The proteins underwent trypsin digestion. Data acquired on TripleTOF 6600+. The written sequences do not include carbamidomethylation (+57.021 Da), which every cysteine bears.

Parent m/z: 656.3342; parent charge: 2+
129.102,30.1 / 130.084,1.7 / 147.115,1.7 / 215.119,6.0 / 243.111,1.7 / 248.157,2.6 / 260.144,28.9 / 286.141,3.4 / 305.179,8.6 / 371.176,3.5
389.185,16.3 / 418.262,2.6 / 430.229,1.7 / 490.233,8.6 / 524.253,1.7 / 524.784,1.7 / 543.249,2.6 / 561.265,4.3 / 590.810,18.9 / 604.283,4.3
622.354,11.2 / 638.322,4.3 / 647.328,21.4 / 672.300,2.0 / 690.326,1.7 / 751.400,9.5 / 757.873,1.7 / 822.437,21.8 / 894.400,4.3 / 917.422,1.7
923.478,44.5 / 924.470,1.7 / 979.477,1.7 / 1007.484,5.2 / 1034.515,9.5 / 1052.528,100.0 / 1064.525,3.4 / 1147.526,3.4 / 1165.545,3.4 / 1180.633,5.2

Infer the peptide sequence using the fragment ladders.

The uncharged mass of the precursor at m/z 656.3342 (2+) is 1310.654 Da.

y ladder, starting at 19.018 for water plus a proton, read from the C-terminus:
y1 147.115: +128.097 = K
y2 248.157: +101.042 = T
y3 305.179: +57.022 = G
y4 418.262: +113.083 = L/I
y6 622.354: +204.092 = possibly F + G
y7 751.400: +129.046 = E
y8 822.437: +71.037 = A
y9 923.478: +101.041 = T
y10 1052.528: +129.050 = E
y11 1180.633: +128.105 = K
Subtracting the last y ion from MH+: 131.03 = M

The b series goes from the N-terminus, and its starting value is a proton (1.007):
b2 260.144: +259.137 = possibly K + M
b3 389.185: +129.041 = E
b4 490.233: +101.048 = T
b5 561.265: +71.032 = A
b6 690.326: +129.061 = E
b8 894.400: +204.074 = possibly F + G, or G + M(+15.99)
b9 1007.484: +113.084 = L/I
b10 1064.525: +57.041 = G
Remaining mass between the last b ion and MH+ - H2O: 229.13 = possibly K + T, or Q + T

Together the steps give MKETAE<204.074>LGTK, with each open stretch written as its mass. Mass does not tell L from I, so L stands for either.

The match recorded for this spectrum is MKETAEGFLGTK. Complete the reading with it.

204.074 = GF (calculated 204.090)
Calculated mass 1310.654 Da; observed 1310.654 Da.

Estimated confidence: 99%
Peaks accounted for:
129.102 y1-H2O
130.084 y1-NH3
147.115 y1
248.157 y2
260.144 b2
305.179 y3
371.176 b3-H2O
389.185 b3
418.262 y4
430.229 int KETA
490.233 b4
524.253 b10-NH3++
543.249 b5-H2O
561.265 b5
590.810 y11++
622.354 y6
647.328 parent-H2O++
672.300 b6-H2O
690.326 b6
751.400 y7
822.437 y8
894.400 b8
923.478 y9
1007.484 b9
1034.515 y10-H2O
1052.528 y10
1064.525 b10
1147.526 b11-H2O
1165.545 b11
1180.633 y11